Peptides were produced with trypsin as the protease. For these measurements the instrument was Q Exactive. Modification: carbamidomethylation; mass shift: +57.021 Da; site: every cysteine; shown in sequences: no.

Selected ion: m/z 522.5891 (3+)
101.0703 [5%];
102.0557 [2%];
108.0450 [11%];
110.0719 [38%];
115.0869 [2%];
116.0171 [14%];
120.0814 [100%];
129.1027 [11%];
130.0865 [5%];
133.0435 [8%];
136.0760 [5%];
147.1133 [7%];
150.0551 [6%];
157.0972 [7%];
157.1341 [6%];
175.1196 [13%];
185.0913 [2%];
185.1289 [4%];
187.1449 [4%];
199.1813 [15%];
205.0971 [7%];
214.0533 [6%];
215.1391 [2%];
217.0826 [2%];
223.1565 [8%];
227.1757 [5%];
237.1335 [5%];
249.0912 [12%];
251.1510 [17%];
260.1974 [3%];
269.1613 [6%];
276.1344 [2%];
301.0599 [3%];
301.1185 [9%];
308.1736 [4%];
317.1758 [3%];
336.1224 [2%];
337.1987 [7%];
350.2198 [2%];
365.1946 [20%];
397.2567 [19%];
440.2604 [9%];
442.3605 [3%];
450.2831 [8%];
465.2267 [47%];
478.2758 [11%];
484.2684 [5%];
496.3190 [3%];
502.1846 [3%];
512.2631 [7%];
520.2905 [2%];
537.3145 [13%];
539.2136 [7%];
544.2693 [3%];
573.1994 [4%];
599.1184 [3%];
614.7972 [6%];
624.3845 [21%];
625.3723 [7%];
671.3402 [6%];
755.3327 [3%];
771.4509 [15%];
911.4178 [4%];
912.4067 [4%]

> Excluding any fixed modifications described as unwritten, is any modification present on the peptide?
Yes. To report: oxidation on M2.

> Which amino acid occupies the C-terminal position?
K, lysine.

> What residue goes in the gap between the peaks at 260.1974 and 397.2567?
The observed gap, 137.0593, agrees with the residue mass of histidine (H), 137.0589.

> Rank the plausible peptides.
TM(ox)SEGCLFGAVHLK
Estimated probability: 99%

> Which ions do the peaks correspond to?
* 102.0557 = imm. E
* 110.0719 = imm. H
* 120.0814 = imm. F
* 129.1027 = y1-H2O+
* 130.0865 = y1-NH3+
* 133.0435 = imm. C(cam)
* 147.1133 = y1+
* 185.0913 = b2-CH4SO+
* 249.0912 = b2+
* 260.1974 = y2+
* 276.1344 = internal FGA
* 308.1736 = internal AVH
* 336.1224 = b3+
* 350.2198 = internal VHL
* 365.1946 = internal GAVH
* 397.2567 = y3+
* 624.3845 = y6+
* 771.4509 = y7+

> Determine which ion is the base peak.
The ion imm. F gives the peak at m/z 120.0814; it corresponds to the immonium ion of phenylalanine.

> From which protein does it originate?
Leucine-rich repeat domain-containing protein (FUT82_14600, A0AAE6IW83, Treponema phagedenis), residues 287 to 300.

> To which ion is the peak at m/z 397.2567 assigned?
The peak at m/z 397.2567 belongs to y3+, i.e. the last 3 residues (HLK), charge 1+.